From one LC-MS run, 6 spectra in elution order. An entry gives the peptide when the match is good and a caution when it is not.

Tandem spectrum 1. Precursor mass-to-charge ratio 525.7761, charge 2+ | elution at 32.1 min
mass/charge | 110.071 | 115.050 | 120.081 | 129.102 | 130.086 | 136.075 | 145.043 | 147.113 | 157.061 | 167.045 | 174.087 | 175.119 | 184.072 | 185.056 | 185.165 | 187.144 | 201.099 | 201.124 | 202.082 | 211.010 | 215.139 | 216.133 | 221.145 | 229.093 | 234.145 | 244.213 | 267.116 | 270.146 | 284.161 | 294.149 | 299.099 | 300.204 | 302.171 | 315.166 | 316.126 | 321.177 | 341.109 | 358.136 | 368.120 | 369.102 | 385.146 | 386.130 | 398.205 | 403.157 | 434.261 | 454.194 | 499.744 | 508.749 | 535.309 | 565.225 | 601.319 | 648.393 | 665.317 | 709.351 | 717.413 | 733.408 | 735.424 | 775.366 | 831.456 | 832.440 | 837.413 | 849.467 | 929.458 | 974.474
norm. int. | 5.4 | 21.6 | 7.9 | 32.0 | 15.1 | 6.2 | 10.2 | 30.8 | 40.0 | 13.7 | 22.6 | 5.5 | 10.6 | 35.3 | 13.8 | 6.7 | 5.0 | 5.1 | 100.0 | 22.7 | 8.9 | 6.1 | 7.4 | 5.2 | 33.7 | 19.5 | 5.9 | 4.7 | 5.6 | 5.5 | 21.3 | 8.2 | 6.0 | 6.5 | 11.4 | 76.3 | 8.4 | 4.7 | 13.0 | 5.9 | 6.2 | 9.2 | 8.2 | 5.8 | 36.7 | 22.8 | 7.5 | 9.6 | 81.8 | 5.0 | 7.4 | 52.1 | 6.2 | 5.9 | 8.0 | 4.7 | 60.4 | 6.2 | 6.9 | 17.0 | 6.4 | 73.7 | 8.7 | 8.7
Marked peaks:
147.113: y1
234.145: y2
321.177: y3
434.261: y4
535.309: y5
648.393: y6
735.424: y7
849.467: y8
202.082: b2
316.126: b3
403.157: b4
129.102: y1-H2O
130.086: y1-NH3
216.133: y2-H2O
717.413: y7-H2O
831.456: y8-H2O
832.440: y8-NH3
184.072: b2-H2O
185.056: b2-NH3
299.099: b3-NH3
385.146: b4-H2O
386.130: b4-NH3
174.087: a2
187.144: int LT-CO
201.099: int NN-CO
201.124: int SL
215.139: int LT
229.093: int NN
284.161: int SLT-H2O
302.171: int SLT
315.166: int NSL
Rank 1: SNNSLTLSSK [very strong, 99%]

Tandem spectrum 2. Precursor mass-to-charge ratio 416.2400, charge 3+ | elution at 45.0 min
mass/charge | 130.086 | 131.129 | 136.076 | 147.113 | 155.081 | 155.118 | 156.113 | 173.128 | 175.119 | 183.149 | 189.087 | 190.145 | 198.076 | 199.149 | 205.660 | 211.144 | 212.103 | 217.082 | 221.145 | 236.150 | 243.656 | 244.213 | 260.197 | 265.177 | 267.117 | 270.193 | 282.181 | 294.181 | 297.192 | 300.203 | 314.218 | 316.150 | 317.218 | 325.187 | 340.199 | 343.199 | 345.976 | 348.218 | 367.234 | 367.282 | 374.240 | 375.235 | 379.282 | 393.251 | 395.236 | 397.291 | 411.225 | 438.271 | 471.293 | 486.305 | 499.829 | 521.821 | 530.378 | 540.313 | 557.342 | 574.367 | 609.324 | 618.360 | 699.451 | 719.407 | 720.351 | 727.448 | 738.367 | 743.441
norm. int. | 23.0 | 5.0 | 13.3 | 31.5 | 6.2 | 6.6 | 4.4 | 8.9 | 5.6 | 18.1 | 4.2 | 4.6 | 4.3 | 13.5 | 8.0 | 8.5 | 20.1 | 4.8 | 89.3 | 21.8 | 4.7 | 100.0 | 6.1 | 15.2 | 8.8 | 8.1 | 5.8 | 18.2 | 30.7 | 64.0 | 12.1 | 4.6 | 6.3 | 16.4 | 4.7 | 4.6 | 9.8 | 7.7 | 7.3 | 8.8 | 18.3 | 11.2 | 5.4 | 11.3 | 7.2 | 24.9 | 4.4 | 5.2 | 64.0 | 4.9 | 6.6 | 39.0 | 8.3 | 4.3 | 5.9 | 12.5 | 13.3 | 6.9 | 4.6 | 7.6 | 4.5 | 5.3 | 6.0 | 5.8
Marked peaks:
147.113: y1
294.181: y2
393.251: y3
609.324: y5
738.367: y6
130.086: y1-NH3
720.351: y6-H2O
211.144: b2-NH3
Rank 1: VKPIAESEVFK [strong, 90%]

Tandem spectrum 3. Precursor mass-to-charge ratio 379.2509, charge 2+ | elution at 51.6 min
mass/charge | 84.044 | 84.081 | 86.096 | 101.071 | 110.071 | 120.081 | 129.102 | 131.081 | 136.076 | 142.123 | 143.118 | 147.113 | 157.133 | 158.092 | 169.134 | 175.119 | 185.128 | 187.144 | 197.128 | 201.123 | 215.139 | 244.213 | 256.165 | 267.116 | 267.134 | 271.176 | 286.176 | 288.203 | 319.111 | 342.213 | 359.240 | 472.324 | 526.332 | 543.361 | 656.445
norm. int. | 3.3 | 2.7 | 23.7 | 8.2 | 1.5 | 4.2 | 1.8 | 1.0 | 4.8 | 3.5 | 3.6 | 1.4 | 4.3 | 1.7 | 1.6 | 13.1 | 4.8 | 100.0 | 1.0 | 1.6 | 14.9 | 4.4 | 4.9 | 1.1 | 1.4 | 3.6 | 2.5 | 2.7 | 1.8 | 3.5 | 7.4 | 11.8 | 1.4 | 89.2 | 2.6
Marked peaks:
175.119: y1
288.203: y2
359.240: y3
472.324: y4
543.361: y5
656.445: y6
215.139: b2
286.176: b3
158.092: y1-NH3
271.176: y2-NH3
342.213: y3-NH3
526.332: y5-NH3
197.128: b2-H2O
187.144: a2
157.133: int IA-CO
185.128: int IA
256.165: int ALA
86.096: Imm-L/I
Rank 1: TIALAIR [weak, 50%]; TIAIALR [weak, 50%]

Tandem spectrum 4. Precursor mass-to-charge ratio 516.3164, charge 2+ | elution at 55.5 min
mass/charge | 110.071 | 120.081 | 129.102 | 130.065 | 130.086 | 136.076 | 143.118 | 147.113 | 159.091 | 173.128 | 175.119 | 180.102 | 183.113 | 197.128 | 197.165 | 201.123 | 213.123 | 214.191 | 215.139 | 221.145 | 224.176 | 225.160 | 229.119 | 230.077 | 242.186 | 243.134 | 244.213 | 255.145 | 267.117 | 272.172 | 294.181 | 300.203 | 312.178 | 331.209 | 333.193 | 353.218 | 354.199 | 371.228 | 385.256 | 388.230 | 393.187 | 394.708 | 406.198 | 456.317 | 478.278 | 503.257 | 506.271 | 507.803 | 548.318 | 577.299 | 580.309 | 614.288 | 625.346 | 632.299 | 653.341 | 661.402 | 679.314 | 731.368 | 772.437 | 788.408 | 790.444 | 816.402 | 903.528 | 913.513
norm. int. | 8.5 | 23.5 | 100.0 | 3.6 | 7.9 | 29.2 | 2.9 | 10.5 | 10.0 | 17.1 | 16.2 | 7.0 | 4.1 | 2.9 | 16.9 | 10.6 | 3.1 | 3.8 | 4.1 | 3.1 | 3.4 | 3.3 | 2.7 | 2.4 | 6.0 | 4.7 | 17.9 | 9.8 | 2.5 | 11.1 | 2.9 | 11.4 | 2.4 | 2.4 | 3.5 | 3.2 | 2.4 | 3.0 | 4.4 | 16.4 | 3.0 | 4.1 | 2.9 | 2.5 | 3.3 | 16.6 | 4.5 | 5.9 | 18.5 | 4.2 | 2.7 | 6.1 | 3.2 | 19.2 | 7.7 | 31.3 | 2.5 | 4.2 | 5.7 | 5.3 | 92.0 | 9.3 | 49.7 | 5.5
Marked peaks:
175.119: y1
272.172: y2
385.256: y3
548.318: y4
661.402: y5
790.444: y6
903.528: y7
242.186: b2
371.228: b3
255.145: y2-NH3
772.437: y6-H2O
224.176: b2-H2O
225.160: b2-NH3
353.218: b3-H2O
354.199: b3-NH3
214.191: a2
507.803: precursor-NH3++
215.139: int IE-CO
243.134: int IE
406.198: int ELY
136.076: Imm-Y
Rank 1: KIELYIPR [very strong, 99%]
Probably mixed in: TGPHIFYVEDGGVR/3 at m/z 516.26, with y3 331.209, y4 388.230, b4 393.187, y5 503.257, b5 506.271, y6 632.299, b6 653.341, y7 731.368, b7 816.402

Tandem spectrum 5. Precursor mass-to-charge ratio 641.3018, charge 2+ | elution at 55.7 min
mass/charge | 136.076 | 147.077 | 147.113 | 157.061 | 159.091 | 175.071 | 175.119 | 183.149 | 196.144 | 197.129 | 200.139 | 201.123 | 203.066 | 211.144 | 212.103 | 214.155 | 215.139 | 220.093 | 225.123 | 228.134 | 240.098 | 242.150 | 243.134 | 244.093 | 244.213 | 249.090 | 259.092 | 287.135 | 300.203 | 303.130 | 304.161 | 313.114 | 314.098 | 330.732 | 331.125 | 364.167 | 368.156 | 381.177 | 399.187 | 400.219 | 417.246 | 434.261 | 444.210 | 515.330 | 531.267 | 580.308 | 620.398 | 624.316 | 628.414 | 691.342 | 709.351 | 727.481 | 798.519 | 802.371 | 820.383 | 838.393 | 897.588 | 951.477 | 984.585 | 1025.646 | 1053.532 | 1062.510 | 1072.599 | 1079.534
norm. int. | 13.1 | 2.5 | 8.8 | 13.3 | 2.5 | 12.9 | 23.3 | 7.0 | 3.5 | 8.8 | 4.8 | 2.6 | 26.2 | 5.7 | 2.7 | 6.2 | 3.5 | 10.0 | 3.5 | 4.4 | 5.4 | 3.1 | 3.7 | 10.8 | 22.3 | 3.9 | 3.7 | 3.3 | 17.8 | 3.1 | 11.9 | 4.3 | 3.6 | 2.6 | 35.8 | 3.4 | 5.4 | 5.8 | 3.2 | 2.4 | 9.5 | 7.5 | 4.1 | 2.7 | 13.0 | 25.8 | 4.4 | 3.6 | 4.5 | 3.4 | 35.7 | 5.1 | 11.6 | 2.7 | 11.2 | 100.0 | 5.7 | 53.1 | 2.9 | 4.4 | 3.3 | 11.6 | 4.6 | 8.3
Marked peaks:
175.119: y1
304.161: y2
417.246: y3
580.308: y4
709.351: y5
838.393: y6
951.477: y7
1079.534: y8
203.066: b2
331.125: b3
444.210: b4
287.135: y2-NH3
400.219: y3-NH3
691.342: y5-H2O
820.383: y6-H2O
1062.510: y8-NH3
531.267: y8-H2O++
313.114: b3-H2O
314.098: b3-NH3
175.071: a2
303.130: a3
214.155: int QI-CO
215.139: int IE-CO
225.123: int IE-H2O
242.150: int QI
243.134: int IE
244.093: int DQ
259.092: int EE
136.076: Imm-Y
Rank 1: SDQIEEYIER [very strong, 99%]
Probably mixed in: EQQVAVIVIQR/2 at m/z 641.88, with y4 515.330, y5 628.414, y6 727.481, y7 798.519, y8 897.588, y9 1025.646

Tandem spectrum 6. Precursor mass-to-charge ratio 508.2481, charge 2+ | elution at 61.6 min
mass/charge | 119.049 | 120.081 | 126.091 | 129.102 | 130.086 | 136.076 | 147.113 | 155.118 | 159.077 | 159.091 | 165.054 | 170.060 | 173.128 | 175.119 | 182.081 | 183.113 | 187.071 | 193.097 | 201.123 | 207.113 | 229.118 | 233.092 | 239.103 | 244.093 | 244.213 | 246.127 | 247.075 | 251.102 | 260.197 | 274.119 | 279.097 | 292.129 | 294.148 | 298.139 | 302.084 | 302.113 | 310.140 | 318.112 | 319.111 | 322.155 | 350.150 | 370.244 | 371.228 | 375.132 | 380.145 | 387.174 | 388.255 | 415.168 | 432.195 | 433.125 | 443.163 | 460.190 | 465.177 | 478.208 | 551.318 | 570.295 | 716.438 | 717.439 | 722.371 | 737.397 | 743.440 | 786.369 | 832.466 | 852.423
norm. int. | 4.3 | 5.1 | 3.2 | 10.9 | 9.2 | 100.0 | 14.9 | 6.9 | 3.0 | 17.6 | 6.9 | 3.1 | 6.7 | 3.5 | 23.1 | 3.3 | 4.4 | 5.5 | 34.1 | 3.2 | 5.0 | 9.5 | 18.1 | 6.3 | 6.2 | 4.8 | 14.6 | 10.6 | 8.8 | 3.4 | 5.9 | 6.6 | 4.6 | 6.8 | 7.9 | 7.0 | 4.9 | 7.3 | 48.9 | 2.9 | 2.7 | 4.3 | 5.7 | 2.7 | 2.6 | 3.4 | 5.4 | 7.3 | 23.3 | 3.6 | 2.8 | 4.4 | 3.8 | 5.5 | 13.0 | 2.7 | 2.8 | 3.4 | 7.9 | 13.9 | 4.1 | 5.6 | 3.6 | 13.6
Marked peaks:
147.113: y1
260.197: y2
388.255: y3
551.318: y4
737.397: y5
852.423: y6
279.097: b2
465.177: b3
129.102: y1-H2O
130.086: y1-NH3
370.244: y3-H2O
371.228: y3-NH3
251.102: a2
478.208: int WYQ
136.076: Imm-Y
159.091: Imm-W
Rank 1: YDWYQLK [very strong, 99%]

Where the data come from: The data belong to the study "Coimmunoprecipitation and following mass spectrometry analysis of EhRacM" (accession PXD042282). The sample was taken from Entamoeba histolytica HM-1:IMSS. Experimental condition: strain: HM-1:IMSS; material: trophozoites; genotype: empty vector (pEhEx-HA mock); treatment: DSP crosslinking; medium: BIS medium; extract: anti-HA co-immunoprecipitation eluate. The sample was digested using trypsin. The mass spectrometer used for acquisition was Orbitrap Fusion Lumos.